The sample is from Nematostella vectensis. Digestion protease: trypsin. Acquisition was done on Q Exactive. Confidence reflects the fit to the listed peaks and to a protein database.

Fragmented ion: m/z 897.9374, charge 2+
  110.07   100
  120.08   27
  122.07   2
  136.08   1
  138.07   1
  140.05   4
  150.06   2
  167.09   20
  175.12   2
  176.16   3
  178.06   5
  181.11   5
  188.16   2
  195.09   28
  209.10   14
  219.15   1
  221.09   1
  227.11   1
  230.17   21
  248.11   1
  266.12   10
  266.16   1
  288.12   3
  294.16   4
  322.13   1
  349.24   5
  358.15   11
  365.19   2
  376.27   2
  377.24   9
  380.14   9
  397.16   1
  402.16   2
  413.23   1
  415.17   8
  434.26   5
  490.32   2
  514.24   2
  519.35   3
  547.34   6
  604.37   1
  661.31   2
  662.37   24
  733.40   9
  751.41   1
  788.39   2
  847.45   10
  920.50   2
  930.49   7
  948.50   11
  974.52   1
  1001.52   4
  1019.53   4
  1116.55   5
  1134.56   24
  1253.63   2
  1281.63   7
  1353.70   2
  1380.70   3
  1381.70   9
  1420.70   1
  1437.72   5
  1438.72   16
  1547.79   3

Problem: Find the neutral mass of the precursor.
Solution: Mass (neutral) 1793.860 Da, computed as (m/z − 1.00728) × 2.

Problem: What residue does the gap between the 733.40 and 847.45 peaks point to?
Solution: The spacing comes out at 114.05. That corresponds to asparagine (N), residue mass 114.04.

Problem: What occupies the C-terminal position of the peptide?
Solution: M, methionine.

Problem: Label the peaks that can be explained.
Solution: y2 +AM at 221.09, y3 +H at 358.15, y4 +G at 415.17, y5 +V at 514.24, y6 +F at 661.31, b1 +[TMT6plex]-F at 377.24, b2 +G at 434.26, b3 +L at 547.34, b4 +D at 662.37, b5 +A at 733.40, b6 +N at 847.45, b7 +T at 948.50, b8 +A at 1019.53, b9 +D at 1134.56, b10 +F at 1281.63, b11 +V at 1380.70, b12 +G at 1437.72, y4-H2O at 397.16, b7-H2O at 930.49, b8-H2O at 1001.52, b9-H2O at 1116.55, b12-NH3 at 1420.70, a1 at 349.24, a3 at 519.35, a7 at 920.50, a10 at 1253.63, int(GH-CO) at 167.09, int(HA-CO) at 181.11, int(GH) at 195.09, int(HA) at 209.10, int(GHA) at 266.12, int(TAD) at 288.12, int(VGH) at 294.16, int(VGHA) at 365.19, int(DANT) at 402.16, H immonium at 110.07, F immonium at 120.08, tag ion at 230.17

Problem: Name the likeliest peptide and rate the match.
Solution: [TMT6plex]-FGLDANTADFVGHAM
Est. probability: 0.99

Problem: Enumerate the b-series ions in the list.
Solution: b1, b2, b3, b4, b5, b6, b7, b8, b9, b10, b11 and b12.

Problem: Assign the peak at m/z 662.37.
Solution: m/z 662.37 is identified as b4, representing the first 4 residues (FGLD), charge 1+.

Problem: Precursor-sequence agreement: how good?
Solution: Calculation gives m/z 897.9378, hence an error of -0.4 ppm.

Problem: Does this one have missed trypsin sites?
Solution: None.